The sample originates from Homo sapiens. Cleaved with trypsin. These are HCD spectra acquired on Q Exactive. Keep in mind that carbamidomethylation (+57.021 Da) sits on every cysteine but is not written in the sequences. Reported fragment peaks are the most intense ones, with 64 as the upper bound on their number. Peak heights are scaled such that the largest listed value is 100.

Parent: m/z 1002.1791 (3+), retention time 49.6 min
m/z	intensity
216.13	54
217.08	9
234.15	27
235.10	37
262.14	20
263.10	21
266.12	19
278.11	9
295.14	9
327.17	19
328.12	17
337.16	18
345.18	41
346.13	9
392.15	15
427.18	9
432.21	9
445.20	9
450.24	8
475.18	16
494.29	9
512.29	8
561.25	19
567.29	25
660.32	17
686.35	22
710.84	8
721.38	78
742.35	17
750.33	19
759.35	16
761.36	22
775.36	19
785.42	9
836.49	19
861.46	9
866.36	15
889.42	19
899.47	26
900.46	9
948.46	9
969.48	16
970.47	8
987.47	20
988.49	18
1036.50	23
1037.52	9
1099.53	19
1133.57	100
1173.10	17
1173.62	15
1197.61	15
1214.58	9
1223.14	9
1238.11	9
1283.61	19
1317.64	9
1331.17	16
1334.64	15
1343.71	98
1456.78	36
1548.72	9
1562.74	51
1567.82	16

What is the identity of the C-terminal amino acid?
K, lysine.

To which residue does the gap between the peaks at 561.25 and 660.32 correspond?
The gap equals 99.07 and corresponds to valine (V), which has a residue mass of 99.07.

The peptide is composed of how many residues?
Length: 26 residues.

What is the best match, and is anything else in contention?
SKESEVFYELAHQLPLPHNVSSHLDK
Estimated probability: 0.99
Could also be: none close

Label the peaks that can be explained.
y10 at 1133.57, y12 at 1343.71, b2 at 216.13, b3 at 345.18, y13 at 1456.78, y8 at 899.47, y10++ at 567.29, y9 at 1036.50, y6 at 686.35, y2 at 262.14, internal-HQ at 266.12, b3-H2O at 327.17, b5 at 561.25, b11 at 1283.61, internal-AHQ at 337.16, b6 at 660.32, internal-ESE-H2O at 328.12, y20++ at 1173.10, y14-NH3 at 1567.82, internal-ES at 217.08, internal-ESE at 346.13, y7 at 785.42, b13 at 1548.72, y15++ at 861.46, b4 at 432.21, internal-ESEV at 445.20, b22-H2O++ at 1238.11, b12++ at 710.84, internal-LAHQ at 450.24, y4 at 512.29, b8 at 970.47

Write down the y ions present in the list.
y2, y4, y6, y7, y8, y9, y10, y12, y13, y15 and y20.

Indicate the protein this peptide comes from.
Hypoxia-inducible factor 1-alpha (HIF1A, Q16665), residues 31 to 56.